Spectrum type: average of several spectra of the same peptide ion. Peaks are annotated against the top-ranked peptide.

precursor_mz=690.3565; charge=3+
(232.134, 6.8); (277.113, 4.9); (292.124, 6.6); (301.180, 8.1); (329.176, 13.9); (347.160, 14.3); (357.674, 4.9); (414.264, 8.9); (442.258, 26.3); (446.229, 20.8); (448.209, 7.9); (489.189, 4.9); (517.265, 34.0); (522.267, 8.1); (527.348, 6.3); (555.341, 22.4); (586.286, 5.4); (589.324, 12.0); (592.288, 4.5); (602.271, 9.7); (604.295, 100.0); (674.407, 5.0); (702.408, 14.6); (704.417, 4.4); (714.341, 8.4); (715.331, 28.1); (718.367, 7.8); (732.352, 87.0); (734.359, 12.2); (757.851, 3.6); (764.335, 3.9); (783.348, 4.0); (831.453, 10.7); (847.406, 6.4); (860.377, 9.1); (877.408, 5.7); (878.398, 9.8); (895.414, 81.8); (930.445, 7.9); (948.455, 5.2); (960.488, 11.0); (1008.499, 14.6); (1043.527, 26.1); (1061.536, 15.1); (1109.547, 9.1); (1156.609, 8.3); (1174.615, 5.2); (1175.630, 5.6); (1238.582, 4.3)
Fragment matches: 232.13 [y2 +GR] | 347.16 [y3 +D] | 446.23 [y4 +V] | 517.27 [y5 +A] | 604.30 [y6 +S] | 732.35 [y7 +Q] | 895.41 [y8 +Y] | 448.21 [y8^2] | 1008.50 [y9 +L] | 1109.55 [y10 +T] | 1238.58 [y11 +E] | 757.85 [y13^2 +FE] | 329.18 [b4] | 442.26 [b5 +I] | 555.34 [b6 +L] | 702.41 [b7 +F] | 831.45 [b8 +E] | 960.49 [b9 +E] | 1061.54 [b10 +T] | 1174.62 [b11 +L] | 586.29 [y6-18] | 714.34 [y7-18] | 715.33 [y7-17] | 357.67 [y7-18^2] | 877.41 [y8-18] | 1043.53 [b10-18] | 1156.61 [b11-18] | 301.18 [a4] | 414.26 [a5] | 527.35 [a6] | 674.41 [a7] | 277.11 [internal-FE] | 292.12 [internal-YQ] | 1175.63 [b11 M+1]
Best match: ISGAILFEETLYQSAVDGR
Posterior probability: 99%
PTMs: none; Chemical formula: C92H145N23O31; Bonds covered: 14 of 18

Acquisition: The sample was obtained from Zea mays. Fragmented using CID.